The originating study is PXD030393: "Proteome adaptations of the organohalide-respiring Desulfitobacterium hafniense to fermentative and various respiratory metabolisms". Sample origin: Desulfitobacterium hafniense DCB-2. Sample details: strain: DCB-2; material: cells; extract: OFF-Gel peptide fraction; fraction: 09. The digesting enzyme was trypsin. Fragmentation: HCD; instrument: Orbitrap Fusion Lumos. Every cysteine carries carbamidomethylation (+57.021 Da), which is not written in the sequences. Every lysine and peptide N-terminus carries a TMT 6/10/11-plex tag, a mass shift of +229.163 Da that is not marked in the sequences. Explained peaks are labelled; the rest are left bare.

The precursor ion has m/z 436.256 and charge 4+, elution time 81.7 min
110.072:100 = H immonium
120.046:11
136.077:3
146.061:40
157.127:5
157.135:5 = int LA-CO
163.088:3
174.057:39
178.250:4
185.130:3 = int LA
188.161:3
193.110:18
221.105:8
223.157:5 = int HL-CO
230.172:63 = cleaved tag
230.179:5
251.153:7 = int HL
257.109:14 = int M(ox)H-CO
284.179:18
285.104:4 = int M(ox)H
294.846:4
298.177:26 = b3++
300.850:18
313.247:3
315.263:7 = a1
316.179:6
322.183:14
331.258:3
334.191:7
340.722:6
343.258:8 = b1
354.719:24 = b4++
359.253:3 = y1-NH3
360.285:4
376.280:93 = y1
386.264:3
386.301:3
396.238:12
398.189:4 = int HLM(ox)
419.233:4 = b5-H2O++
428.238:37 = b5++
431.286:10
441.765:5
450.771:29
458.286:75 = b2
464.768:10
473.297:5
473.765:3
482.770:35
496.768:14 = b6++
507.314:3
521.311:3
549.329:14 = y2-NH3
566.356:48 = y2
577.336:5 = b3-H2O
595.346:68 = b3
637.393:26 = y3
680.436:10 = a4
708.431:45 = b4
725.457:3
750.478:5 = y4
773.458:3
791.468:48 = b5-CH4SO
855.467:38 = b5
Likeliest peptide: IDHLM(ox)HLAW(kyn)K
Match probability: 90%
Close rivals: n/a
Modified residues: oxidation on M5 and oxidation to kynurenine on W9
Molecular formula: C74[13C]8H130N18[15N]2O19S
Calculated mass: 1740.9751 Da
Explained intensity: 70%
Backbone bonds with an ion: 9 of 9